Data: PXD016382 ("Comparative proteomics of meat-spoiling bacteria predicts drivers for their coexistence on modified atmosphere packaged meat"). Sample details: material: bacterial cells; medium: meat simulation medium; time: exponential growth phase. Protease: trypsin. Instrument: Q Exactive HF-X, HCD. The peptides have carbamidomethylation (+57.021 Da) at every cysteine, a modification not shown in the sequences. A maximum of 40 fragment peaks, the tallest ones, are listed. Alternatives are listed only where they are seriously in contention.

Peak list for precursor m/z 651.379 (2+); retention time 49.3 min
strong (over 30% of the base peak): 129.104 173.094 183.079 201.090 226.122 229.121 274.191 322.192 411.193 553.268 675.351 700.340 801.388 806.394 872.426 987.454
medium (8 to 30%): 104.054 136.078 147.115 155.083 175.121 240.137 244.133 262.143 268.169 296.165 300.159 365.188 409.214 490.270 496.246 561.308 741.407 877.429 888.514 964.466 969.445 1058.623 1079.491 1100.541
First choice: DKGLALSEDILK
Reliability: 90%
Modifications: none; Monoisotopic mass: 1300.7238 Da; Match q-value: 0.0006; Source protein: ATP-dependent RNA helicase DbpA (dbpA, A0AAW8RGK3); Position in protein: 398-409; Observed mass: 1300.743 Da; Residues whose order the peaks leave open: D1-K2, G3-L4, A5-L11
Fragment assignments: y1 at 147.115, b2-H2O at 226.122, b2 at 244.133, y8 at 888.514, y10 at 1058.623